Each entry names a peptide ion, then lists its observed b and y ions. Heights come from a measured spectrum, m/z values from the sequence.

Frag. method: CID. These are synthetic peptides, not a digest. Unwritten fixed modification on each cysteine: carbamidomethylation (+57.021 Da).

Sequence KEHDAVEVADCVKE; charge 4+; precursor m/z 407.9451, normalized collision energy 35
132.406 -- 1 b3³⁺
148.060 -- 16 y1
188.116 -- 2 y3²⁺
194.427 -- 1 b5³⁺
198.106 -- 1 b3²⁺
227.450 -- 1 b6³⁺
255.619 -- 1 b4²⁺
258.145 -- 2 b2
268.131 -- 16 y4²⁺
276.155 -- 20 y2
291.138 -- 1 b5²⁺
303.487 -- 4 b8³⁺
325.644 -- 41 y5²⁺
327.166 -- 60 b9³⁺
340.672 -- 5 b6²⁺
361.163 -- 10 y6²⁺
365.509 -- 27 b10³⁺
375.224 -- 27 y3
395.204 -- 3 b3
405.193 -- 1 b7²⁺
418.852 -- 14 b11³⁺
451.875 -- 6 b12³⁺
454.727 -- 100 b8²⁺
457.878 -- 6 y12³⁺
475.218 -- 1 y8²⁺
490.246 -- 75 b9²⁺
494.573 -- 20 b13³⁺
500.893 -- 34 y13³⁺
510.231 -- 2 b4
535.254 -- 24 y4
547.759 -- 32 b10²⁺
560.271 -- 1 y10²⁺
581.268 -- 1 b5
627.775 -- 6 b11²⁺
650.281 -- 38 y5
677.309 -- 39 b12²⁺
680.336 -- 1 b6
686.314 -- 2 y12²⁺
721.319 -- 2 y6
741.356 -- 1 b13²⁺
750.835 -- 1 y13²⁺
809.379 -- 1 b7
820.387 -- 1 y7
908.447 -- 1 b8
979.484 -- 1 b9
1254.542 -- 1 b11

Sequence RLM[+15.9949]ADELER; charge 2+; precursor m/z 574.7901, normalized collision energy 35
175.119 -- 15 y1
270.192 -- 3 b2
273.648 -- 1 y4²⁺
302.150 -- 1 b5²⁺
304.162 -- 1 y2
331.161 -- 1 y5²⁺
366.671 -- 1 b6²⁺
366.680 -- 1 y6²⁺
417.228 -- 34 b3
417.246 -- 34 y3
423.213 -- 1 b7²⁺
440.197 -- 1 y7²⁺
488.265 -- 2 b4
496.740 -- 1 y8²⁺
546.288 -- 100 y4
603.292 -- 60 b5
661.315 -- 4 y5
732.334 -- 34 b6
732.352 -- 34 y6
845.419 -- 13 b7
879.388 -- 2 y7
974.461 -- 36 b8
992.472 -- 7 y8

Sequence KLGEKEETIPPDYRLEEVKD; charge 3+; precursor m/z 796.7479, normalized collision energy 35
242.186 -- 2 b2
262.140 -- 7 y2
299.208 -- 1 b3
310.150 -- 4 y5²⁺
343.198 -- 2 b6²⁺
361.208 -- 16 y3
407.719 -- 2 b7²⁺
428.250 -- 5 b4
458.243 -- 2 b8²⁺
490.251 -- 4 y4
514.785 -- 8 b9²⁺
526.275 -- 61 y8²⁺
556.345 -- 8 b5
563.311 -- 8 b10²⁺
583.788 -- 5 y9²⁺
611.838 -- 2 b11²⁺
619.293 -- 3 y5
632.314 -- 10 y10²⁺
669.351 -- 11 b12²⁺
680.841 -- 95 y11²⁺
685.388 -- 5 b6
732.377 -- 10 y6
737.383 -- 7 y12²⁺
787.907 -- 36 y13²⁺
814.430 -- 8 b7
828.933 -- 2 b14²⁺
852.428 -- 6 y14²⁺
885.475 -- 5 b15²⁺
888.479 -- 1 y7
915.478 -- 6 b8
916.949 -- 4 y15²⁺
949.997 -- 8 b16²⁺
980.997 -- 15 y16²⁺
1014.518 -- 83 b17²⁺
1028.562 -- 100 b9
1051.542 -- 11 y8
1064.052 -- 98 b18²⁺
1074.029 -- 9 y18²⁺
1125.615 -- 1 b10
1130.571 -- 25 y19²⁺
1166.569 -- 5 y9
1222.668 -- 1 b11
1263.622 -- 11 y10
1337.695 -- 23 b12
1360.674 -- 18 y11
1500.758 -- 1 b13

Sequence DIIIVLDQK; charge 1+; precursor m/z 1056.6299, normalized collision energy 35
342.202 -- 53 b3
390.198 -- 20 y3
455.286 -- 90 b4
503.282 -- 60 y4
554.355 -- 100 b5
602.351 -- 59 y5
667.439 -- 32 b6
715.435 -- 38 y6
782.466 -- 19 b7
828.519 -- 21 y7
910.524 -- 9 b8
941.603 -- 24 y8

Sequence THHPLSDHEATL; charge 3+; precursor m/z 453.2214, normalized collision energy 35
132.102 -- 5 y1
233.150 -- 20 y2
237.116 -- 1 b4²⁺
239.114 -- 20 b2
293.658 -- 18 b5²⁺
304.187 -- 1 y3
337.174 -- 3 b6²⁺
343.161 -- 2 y6²⁺
376.173 -- 76 b3
386.677 -- 2 y7²⁺
394.688 -- 18 b7²⁺
463.217 -- 10 b8²⁺
473.226 -- 4 b4
491.746 -- 35 y9²⁺
527.739 -- 20 b9²⁺
560.275 -- 4 y10²⁺
563.257 -- 68 b10²⁺
570.288 -- 2 y5
586.310 -- 33 b5
613.781 -- 100 b11²⁺
628.805 -- 4 y11²⁺
673.342 -- 1 b6
685.315 -- 2 y6
772.347 -- 17 y7
788.369 -- 2 b7
885.431 -- 1 y8
925.427 -- 1 b8
982.484 -- 1 y9
1054.470 -- 1 b9
1125.507 -- 1 b10

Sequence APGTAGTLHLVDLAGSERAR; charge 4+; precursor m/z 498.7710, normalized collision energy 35
169.097 -- 12 b2
175.119 -- 1 y1
177.771 -- 1 y4³⁺
201.632 -- 3 y3²⁺
226.119 -- 2 b3
246.156 -- 1 y2
249.468 -- 1 y7³⁺
266.154 -- 1 y4²⁺
287.163 -- 1 y8³⁺
325.505 -- 1 y9³⁺
327.166 -- 8 b4
338.180 -- 3 y6²⁺
358.528 -- 1 y10³⁺
373.699 -- 2 y7²⁺
396.223 -- 3 y11³⁺
398.203 -- 5 b5
402.257 -- 3 y3
403.711 -- 26 b9²⁺
430.241 -- 29 y8²⁺
455.225 -- 3 b6
460.253 -- 15 b10²⁺
479.604 -- 27 y13³⁺
487.754 -- 22 y9²⁺
509.788 -- 2 b11²⁺
513.286 -- 7 y14³⁺
531.300 -- 1 y4
532.294 -- 68 y15³⁺
537.289 -- 36 y10²⁺
555.973 -- 100 y16³⁺
556.273 -- 100 b7
567.301 -- 5 b12²⁺
582.976 -- 2 b18³⁺
589.655 -- 32 y17³⁺
593.831 -- 41 y11²⁺
606.655 -- 3 b19³⁺
618.332 -- 1 y5
623.843 -- 2 b13²⁺
659.362 -- 1 b14²⁺
662.360 -- 28 y12²⁺
669.357 -- 5 b8
675.353 -- 1 y6
687.872 -- 1 b15²⁺
718.902 -- 7 y13²⁺
731.388 -- 1 b16²⁺
746.390 -- 1 y7
769.426 -- 9 y14²⁺
795.910 -- 1 b17²⁺
797.937 -- 14 y15²⁺
806.416 -- 3 b9
833.455 -- 11 y16²⁺
859.474 -- 1 y8
873.960 -- 1 b18²⁺
883.979 -- 1 y17²⁺
909.479 -- 1 b19²⁺
912.490 -- 1 y18²⁺
919.500 -- 1 b10
1018.568 -- 1 b11

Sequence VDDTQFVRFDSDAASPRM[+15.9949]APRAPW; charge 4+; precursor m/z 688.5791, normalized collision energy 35
205.097 -- 1 y1
215.103 -- 3 b2
302.150 -- 1 y2
330.130 -- 2 b3
334.176 -- 1 y8³⁺
349.193 -- 1 y6²⁺
373.187 -- 1 y3
419.217 -- 2 y11³⁺
422.710 -- 1 y7²⁺
431.177 -- 3 b4
442.896 -- 1 y12³⁺
481.238 -- 4 y13³⁺
481.241 -- 4 b8²⁺
510.249 -- 1 y14³⁺
529.288 -- 1 y4
549.287 -- 2 y9²⁺
554.775 -- 1 b9²⁺
559.236 -- 4 b5
592.803 -- 6 y10²⁺
612.288 -- 9 b10²⁺
626.341 -- 2 y5
628.322 -- 8 y11²⁺
649.648 -- 28 y17³⁺
655.804 -- 5 b11²⁺
663.840 -- 18 y12²⁺
682.671 -- 1 y18³⁺
697.378 -- 1 y6
706.304 -- 3 b6
709.325 -- 1 b19³⁺
713.318 -- 4 b12²⁺
721.354 -- 12 y13²⁺
731.693 -- 35 y19³⁺
748.836 -- 4 b13²⁺
764.870 -- 25 y14²⁺
774.380 -- 27 y20³⁺
784.355 -- 2 b14²⁺
793.710 -- 1 b21³⁺
805.373 -- 6 b7
817.389 -- 1 b22³⁺
822.383 -- 6 y15²⁺
827.871 -- 1 b15²⁺
844.413 -- 1 y7
846.405 -- 100 y22³⁺
849.740 -- 1 b23³⁺
876.397 -- 1 b16²⁺
884.747 -- 60 y23³⁺
895.918 -- 11 y16²⁺
961.474 -- 1 b8
1063.484 -- 1 b19²⁺
1097.567 -- 1 y9
1108.542 -- 1 b9
1112.010 -- 1 b20²⁺
1211.590 -- 1 y21²⁺
1223.569 -- 1 b10
1225.579 -- 1 b22²⁺
1310.601 -- 1 b11
1326.617 -- 1 y23²⁺
1326.674 -- 1 y12
1425.628 -- 1 b12

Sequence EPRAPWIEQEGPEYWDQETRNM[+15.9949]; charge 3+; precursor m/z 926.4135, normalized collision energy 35
280.096 -- 8 y2
369.190 -- 2 b6²⁺
383.204 -- 2 b3
397.677 -- 2 y6²⁺
425.732 -- 1 b7²⁺
436.197 -- 38 y3
454.241 -- 4 b4
455.190 -- 2 y7²⁺
537.245 -- 36 y4
548.230 -- 11 y8²⁺
551.294 -- 1 b5
554.283 -- 5 b9²⁺
618.804 -- 11 b10²⁺
629.761 -- 11 y9²⁺
647.315 -- 8 b11²⁺
666.288 -- 32 y5
694.283 -- 1 y10²⁺
695.841 -- 2 b12²⁺
737.373 -- 11 b6
742.809 -- 83 y11²⁺
760.362 -- 16 b13²⁺
771.320 -- 82 y12²⁺
794.346 -- 41 y6
835.841 -- 26 y13²⁺
841.894 -- 58 b14²⁺
850.457 -- 29 b7
899.870 -- 18 y14²⁺
909.373 -- 53 y7
934.934 -- 30 b15²⁺
964.392 -- 45 y15²⁺
979.500 -- 20 b8
992.447 -- 18 b16²⁺
1020.934 -- 25 y16²⁺
1056.477 -- 24 b17²⁺
1095.452 -- 85 y8
1107.558 -- 16 b9
1113.974 -- 4 y17²⁺
1120.998 -- 31 b18²⁺
1162.500 -- 39 y18²⁺
1171.522 -- 32 b19²⁺
1198.018 -- 7 y19²⁺
1236.601 -- 26 b10
1249.572 -- 100 b20²⁺
1258.516 -- 35 y9
1293.622 -- 41 b11
1306.594 -- 40 b21²⁺
1324.595 -- 1 y21²⁺
1387.558 -- 3 y10
1390.675 -- 2 b12
1484.611 -- 17 y11
1519.718 -- 4 b13
1541.633 -- 18 y12
1670.675 -- 4 y13
1682.781 -- 2 b14
1798.734 -- 1 y14
1868.860 -- 1 b15
1927.776 -- 1 y15
1983.887 -- 1 b16

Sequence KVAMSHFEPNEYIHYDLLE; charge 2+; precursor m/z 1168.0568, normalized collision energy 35
374.229 -- 1 y3
430.248 -- 1 b4
489.255 -- 1 y4
514.255 -- 1 b9²⁺
517.280 -- 1 b5
652.319 -- 1 y5
654.339 -- 3 b6
703.335 -- 2 y11²⁺
717.330 -- 1 b12²⁺
767.857 -- 1 y12²⁺
773.872 -- 2 b13²⁺
789.378 -- 14 y6
801.408 -- 6 b7
841.391 -- 1 y13²⁺
842.401 -- 12 b14²⁺
902.462 -- 4 y7
909.920 -- 4 y14²⁺
923.933 -- 19 b15²⁺
930.450 -- 21 b8
953.436 -- 1 y15²⁺
981.446 -- 38 b16²⁺
1018.957 -- 1 y16²⁺
1027.503 -- 1 b9
1037.988 -- 52 b17²⁺
1054.475 -- 6 y17²⁺
1065.525 -- 4 y8
1094.530 -- 100 b18²⁺
1104.009 -- 5 y18²⁺
1141.546 -- 2 b10
1194.568 -- 1 y9
1270.589 -- 6 b11
1308.611 -- 1 y10
1405.663 -- 21 y11
1433.652 -- 6 b12
1534.706 -- 6 y12
1546.736 -- 19 b13
1681.774 -- 4 y13
1683.795 -- 7 b14
1818.833 -- 2 y14
1846.858 -- 1 b15
1905.865 -- 2 y15
1961.885 -- 1 b16

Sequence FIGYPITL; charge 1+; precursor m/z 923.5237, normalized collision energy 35
261.160 -- 1 b2
318.181 -- 3 b3
346.234 -- 1 y3
443.286 -- 100 y4
481.245 -- 6 b4
578.297 -- 6 b5
606.350 -- 7 y5
663.371 -- 23 y6
691.381 -- 37 b6
776.455 -- 1 y7
792.429 -- 31 b7

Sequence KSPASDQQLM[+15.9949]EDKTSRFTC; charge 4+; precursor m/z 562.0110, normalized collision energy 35
179.048 -- 7 y1
216.134 -- 3 b2
236.132 -- 1 b5²⁺
280.096 -- 1 y2
293.645 -- 4 b6²⁺
300.485 -- 1 y7³⁺
313.187 -- 3 b3
335.652 -- 1 y5²⁺
357.674 -- 11 b7²⁺
384.224 -- 11 b4
386.176 -- 2 y6²⁺
421.704 -- 24 b8²⁺
427.165 -- 2 y3
430.853 -- 5 y10³⁺
450.224 -- 2 y7²⁺
468.548 -- 23 y11³⁺
471.256 -- 10 b5
478.246 -- 10 b9²⁺
492.233 -- 4 b13³⁺
507.737 -- 7 y8²⁺
511.234 -- 13 y12³⁺
525.915 -- 8 b14³⁺
551.763 -- 1 b10²⁺
554.926 -- 7 b15³⁺
572.259 -- 8 y9²⁺
583.266 -- 5 y4
586.283 -- 18 b6
592.263 -- 8 y14³⁺
606.960 -- 5 b16³⁺
616.285 -- 7 b11²⁺
621.273 -- 4 y15³⁺
644.952 -- 3 y16³⁺
645.776 -- 45 y10²⁺
655.983 -- 8 b17³⁺
670.298 -- 8 y5
673.798 -- 2 b12²⁺
677.303 -- 11 y17³⁺
689.665 -- 35 b18³⁺
702.318 -- 100 y11²⁺
706.314 -- 7 y18³⁺
714.342 -- 10 b7
737.846 -- 2 b13²⁺
766.348 -- 59 y12²⁺
771.345 -- 5 y6
788.370 -- 2 b14²⁺
830.377 -- 11 y13²⁺
842.400 -- 7 b8
899.440 -- 1 y7
931.406 -- 1 y15²⁺
955.484 -- 1 b9
1014.467 -- 1 y8
1231.562 -- 1 b11

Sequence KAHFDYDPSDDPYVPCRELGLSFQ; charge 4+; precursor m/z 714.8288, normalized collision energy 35
293.133 -- 1 b7³⁺
294.145 -- 12 y2
300.150 -- 1 b5²⁺
325.484 -- 1 b8³⁺
337.198 -- 1 b3
354.494 -- 1 b9³⁺
381.177 -- 19 y3
392.837 -- 1 b10³⁺
439.196 -- 3 b7²⁺
463.530 -- 1 b12³⁺
475.259 -- 1 y8²⁺
487.722 -- 1 b8²⁺
494.261 -- 3 y4
517.884 -- 2 b13³⁺
531.238 -- 2 b9²⁺
550.907 -- 18 b14³⁺
551.282 -- 18 y5
555.274 -- 1 y9²⁺
583.258 -- 1 b15³⁺
588.751 -- 3 b10²⁺
599.294 -- 1 b5
603.800 -- 55 y10²⁺
646.265 -- 12 b11²⁺
653.335 -- 4 y11²⁺
664.366 -- 3 y6
688.635 -- 4 b17³⁺
694.791 -- 8 b12²⁺
731.650 -- 9 b18³⁺
734.866 -- 1 y12²⁺
762.357 -- 4 b6
769.344 -- 9 b19³⁺
776.323 -- 51 b13²⁺
783.393 -- 3 y13²⁺
793.409 -- 1 y7
825.857 -- 79 b14²⁺
826.046 -- 79 b21³⁺
855.057 -- 63 b22³⁺
874.384 -- 1 b15²⁺
877.384 -- 6 b7
886.392 -- 1 y22³⁺
898.420 -- 100 y15²⁺
904.080 -- 26 b23³⁺
910.071 -- 1 y23³⁺
941.936 -- 1 y16²⁺
949.510 -- 2 y8
954.399 -- 2 b16²⁺
974.437 -- 1 b8
990.462 -- 2 y17²⁺
1032.449 -- 1 b17²⁺
1047.975 -- 1 y18²⁺
1061.469 -- 1 b9
1096.971 -- 6 b18²⁺
1109.541 -- 1 y9
1153.513 -- 4 b19²⁺
1176.496 -- 1 b10
1182.024 -- 38 b20²⁺
1206.594 -- 12 y10
1238.566 -- 2 b21²⁺
1282.082 -- 2 b22²⁺
1291.523 -- 3 b11
1305.662 -- 1 y11
1329.084 -- 1 y22²⁺
1551.639 -- 1 b13
1650.707 -- 1 b14